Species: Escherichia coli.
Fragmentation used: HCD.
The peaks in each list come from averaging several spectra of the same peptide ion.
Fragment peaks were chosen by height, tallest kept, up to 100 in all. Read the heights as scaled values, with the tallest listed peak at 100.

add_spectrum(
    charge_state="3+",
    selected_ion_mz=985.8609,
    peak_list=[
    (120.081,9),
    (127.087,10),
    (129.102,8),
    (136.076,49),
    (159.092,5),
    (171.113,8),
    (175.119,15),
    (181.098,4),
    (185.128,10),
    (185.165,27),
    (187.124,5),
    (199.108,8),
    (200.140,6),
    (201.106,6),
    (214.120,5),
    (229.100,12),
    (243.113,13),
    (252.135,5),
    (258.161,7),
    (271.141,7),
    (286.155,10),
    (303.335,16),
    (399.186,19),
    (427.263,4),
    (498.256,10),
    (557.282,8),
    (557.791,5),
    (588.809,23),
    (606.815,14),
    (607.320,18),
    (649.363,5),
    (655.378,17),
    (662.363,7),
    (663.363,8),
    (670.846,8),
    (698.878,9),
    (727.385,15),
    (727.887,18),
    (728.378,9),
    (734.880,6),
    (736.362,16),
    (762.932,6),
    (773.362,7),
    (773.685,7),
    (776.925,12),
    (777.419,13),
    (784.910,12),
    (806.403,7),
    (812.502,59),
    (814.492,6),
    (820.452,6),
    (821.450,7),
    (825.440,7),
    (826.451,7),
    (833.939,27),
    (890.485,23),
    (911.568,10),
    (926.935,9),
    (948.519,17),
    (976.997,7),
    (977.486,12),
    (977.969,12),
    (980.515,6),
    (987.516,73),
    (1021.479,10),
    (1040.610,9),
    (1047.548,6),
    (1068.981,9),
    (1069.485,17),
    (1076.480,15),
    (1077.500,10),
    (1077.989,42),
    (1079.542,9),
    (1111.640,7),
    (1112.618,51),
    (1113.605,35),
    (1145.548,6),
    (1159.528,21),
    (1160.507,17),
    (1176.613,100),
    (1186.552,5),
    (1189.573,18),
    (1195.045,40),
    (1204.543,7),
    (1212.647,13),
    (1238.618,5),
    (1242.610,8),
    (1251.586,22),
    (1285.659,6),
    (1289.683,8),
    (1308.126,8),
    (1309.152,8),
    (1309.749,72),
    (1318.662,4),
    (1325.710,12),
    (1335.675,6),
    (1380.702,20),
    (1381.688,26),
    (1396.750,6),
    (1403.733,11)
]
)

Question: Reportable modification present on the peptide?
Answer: Yes. What should be reported: oxidation on M24.

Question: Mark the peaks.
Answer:
| m/z | ion |
|---|---|
| 175.119 | y1 |
| 607.320 | y5 |
| 736.362 | y6 |
| 948.519 | y8 |
| 1079.542 | y9 |
| 1176.613 | y10 |
| 588.809 | y10++ |
| 1289.683 | y11 |
| 1403.733 | y12 |
| 427.263 | b4 |
| 821.450 | b7 |
| 557.282 | b9++ |
| 606.815 | b10++ |
| 1325.710 | b11 |
| 663.363 | b11++ |
| 1396.750 | b12 |
| 698.878 | b12++ |
| 727.385 | b13++ |
| 776.925 | b14++ |
| 833.939 | b15++ |
| 890.485 | b16++ |
| 1112.618 | y10-CH4SO |
| 825.440 | b15-NH3++ |
| 185.165 | a2 |
| 271.141 | internal GVN |
| 136.076 | Y immonium |
| 557.791 | b9++ 13C |
| 727.887 | b13++ 13C |
| 728.378 | b13++ 13C2 |
| 777.419 | b14++ 13C |
| 1113.605 | y10-CH4SO 13C |

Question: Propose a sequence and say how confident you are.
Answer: IVVDKEHYEVIAGVNIPMLVETLM(ox)AR
How sure: 99%

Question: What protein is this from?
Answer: PTS system mannose-specific EIIAB component (manX, P69797), residues 80 to 105.

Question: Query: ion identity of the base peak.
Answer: Ion y10 is the peak at m/z 1176.613: the last 10 residues (PMLVETLMAR), charge 1+.

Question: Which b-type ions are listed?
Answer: b4, b7, b9, b10, b11, b12, b13, b14, b15 and b16.